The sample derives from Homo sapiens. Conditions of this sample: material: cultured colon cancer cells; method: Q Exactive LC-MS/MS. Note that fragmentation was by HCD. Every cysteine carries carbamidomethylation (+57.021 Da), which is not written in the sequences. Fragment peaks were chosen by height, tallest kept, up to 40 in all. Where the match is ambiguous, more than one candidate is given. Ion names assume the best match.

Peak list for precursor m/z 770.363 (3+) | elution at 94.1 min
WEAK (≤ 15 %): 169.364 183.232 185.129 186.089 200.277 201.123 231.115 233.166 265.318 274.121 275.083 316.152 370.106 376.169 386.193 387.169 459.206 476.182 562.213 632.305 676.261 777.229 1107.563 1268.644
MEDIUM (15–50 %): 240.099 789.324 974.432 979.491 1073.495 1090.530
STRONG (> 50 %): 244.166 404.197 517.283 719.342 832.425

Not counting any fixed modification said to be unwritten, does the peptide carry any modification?
Negative.

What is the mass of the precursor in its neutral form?
Mass (neutral) 2308.067 Da, computed as (m/z − 1.00728) × 3.

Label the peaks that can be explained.
y2 +PK (244.166) | y3 +C (404.197) | y4 +I (517.283) | y5 +D (632.305) | y6 +S (719.342) | y7 +I (832.425) | y8 +F (979.491) | y9 +Q (1107.563) | b2 +AL (185.129) | b4 +NC (459.206) | b6 +CG (676.261) | b7 +L (789.324) | b10 +AGG (974.432) | b11 +V (1073.495) | y3-NH3 (387.169) | y9-NH3 (1090.530) | internal AGG (186.089) | internal IS (201.123) | internal IC (274.121) | internal NC (275.083) | internal ISD (316.152) | internal SDIC (476.182)

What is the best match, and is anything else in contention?
ALNCCGLAGGVEQFISDICPK
ID confidence: confident
Other contenders: none close

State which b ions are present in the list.
b2, b4, b6, b7, b10 and b11.

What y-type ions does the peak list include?
y2, y3, y4, y5, y6, y7, y8 and y9.

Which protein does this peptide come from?
CD9 antigen (CD9, P21926), residues 149 to 169.